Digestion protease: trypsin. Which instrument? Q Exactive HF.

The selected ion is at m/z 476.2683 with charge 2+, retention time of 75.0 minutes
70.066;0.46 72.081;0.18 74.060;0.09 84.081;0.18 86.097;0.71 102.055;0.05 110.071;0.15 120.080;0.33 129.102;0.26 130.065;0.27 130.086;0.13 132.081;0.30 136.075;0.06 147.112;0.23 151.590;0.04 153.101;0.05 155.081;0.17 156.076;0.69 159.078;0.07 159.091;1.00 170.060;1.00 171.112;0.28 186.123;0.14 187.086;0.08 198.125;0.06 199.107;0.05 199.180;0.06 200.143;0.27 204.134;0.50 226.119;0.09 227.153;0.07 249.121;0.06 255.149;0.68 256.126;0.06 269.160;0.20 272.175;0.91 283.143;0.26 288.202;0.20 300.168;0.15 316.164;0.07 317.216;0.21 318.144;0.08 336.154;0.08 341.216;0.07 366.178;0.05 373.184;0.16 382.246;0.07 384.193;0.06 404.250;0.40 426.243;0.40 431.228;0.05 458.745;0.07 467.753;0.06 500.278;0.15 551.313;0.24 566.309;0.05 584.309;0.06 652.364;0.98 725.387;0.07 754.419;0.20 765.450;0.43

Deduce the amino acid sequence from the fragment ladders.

The precursor ion at m/z 476.2683 carries charge 2+, so its neutral mass is 950.522 Da.

Here is the y series, read from the C-terminus and starting from water plus a proton (19.018):
y1 147.112: +128.094 = K
y2 204.134: +57.022 = G
y3 317.216: +113.082 = L/I
y4 404.250: +87.034 = S
y5 551.313: +147.063 = F
y6 652.364: +101.051 = T
y7 765.450: +113.086 = L/I
From the final y ion to the whole peptide (MH+): 186.08 = W

The matching peptide is WLTFSLGK; 950.523 Da is its calculated mass. Telling L from I takes more than these masses.

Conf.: very strong, 99%
Annotation: imm. T (74.060); imm. K-NH3 (84.081); imm. L/I (86.097); imm. F (120.080); y1-H2O (129.102); y1-NH3 (130.086); y1 (147.112); imm. W (159.091); internal LG (171.112); y2-H2O (186.123); y2 (204.134); internal TF (249.121); a2 (272.175); b2 (300.168); y3 (317.216); internal TFS-H2O (318.144); internal TFS (336.154); y4 (404.250); precursor-NH3 2+ (467.753); y5 (551.313); y6 (652.364); y7 (765.450)